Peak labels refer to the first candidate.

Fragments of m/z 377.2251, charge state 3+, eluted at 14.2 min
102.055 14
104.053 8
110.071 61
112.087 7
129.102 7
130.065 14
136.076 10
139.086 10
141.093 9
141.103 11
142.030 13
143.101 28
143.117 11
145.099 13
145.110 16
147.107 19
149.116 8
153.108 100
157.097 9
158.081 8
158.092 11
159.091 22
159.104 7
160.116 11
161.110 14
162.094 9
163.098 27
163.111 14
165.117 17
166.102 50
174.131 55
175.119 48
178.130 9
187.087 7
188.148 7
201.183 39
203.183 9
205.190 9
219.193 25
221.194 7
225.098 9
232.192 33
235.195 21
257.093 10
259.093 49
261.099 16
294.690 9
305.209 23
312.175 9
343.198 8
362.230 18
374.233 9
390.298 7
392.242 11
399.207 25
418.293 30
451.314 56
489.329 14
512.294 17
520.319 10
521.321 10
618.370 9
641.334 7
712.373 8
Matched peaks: 175.12 [y1], 312.18 [y2], 399.21 [y3], 512.29 [y4], 641.33 [y5], 712.37 [y6], 418.29 [b1], 489.33 [b2], 618.37 [b3], 158.09 [y1-17], 390.30 [a1], 102.06 [imm E], 110.07 [imm H], 112.09 [imm R-17], 305.21 [whole tag]
Peptide: (+304.21)-LAEISHR (prob. 99%)
Modified residues: an iTRAQ 8-plex tag on the N-terminus
Formula: C42[13C]7H84N15[15N]O14

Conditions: Enzyme: trypsin. Instrument | Q Exactive.